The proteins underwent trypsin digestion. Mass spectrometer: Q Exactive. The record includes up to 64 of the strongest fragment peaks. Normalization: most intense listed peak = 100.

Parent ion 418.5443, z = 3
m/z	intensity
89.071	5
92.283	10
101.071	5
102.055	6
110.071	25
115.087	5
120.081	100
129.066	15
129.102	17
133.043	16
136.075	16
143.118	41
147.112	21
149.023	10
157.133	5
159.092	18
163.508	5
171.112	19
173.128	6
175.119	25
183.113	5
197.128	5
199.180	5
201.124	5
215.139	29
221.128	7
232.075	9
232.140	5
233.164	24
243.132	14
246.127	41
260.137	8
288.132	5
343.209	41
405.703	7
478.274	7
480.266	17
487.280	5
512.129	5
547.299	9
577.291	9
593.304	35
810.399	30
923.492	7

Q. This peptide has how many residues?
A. 11 amino acid residues.

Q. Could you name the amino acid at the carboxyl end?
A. Residue: arginine (R).

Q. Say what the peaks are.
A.
175.119	y1 +R
343.209	y3 +PA
480.266	y4 +H
810.399	y7 +GSW
405.703	y7 2+
171.112	b2 +VA
143.118	a2
110.071	immonium H
133.043	immonium C(cam)
159.092	immonium W

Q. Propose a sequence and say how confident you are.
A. VAC[+57.0215]IGSWHPAR
Certainty: almost certain, 99%

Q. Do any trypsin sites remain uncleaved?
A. The peptide contains none.

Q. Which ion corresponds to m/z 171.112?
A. m/z 171.112 is assigned as b2, that is, the first 2 residues (VA), charge 1+.

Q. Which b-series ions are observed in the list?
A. b2.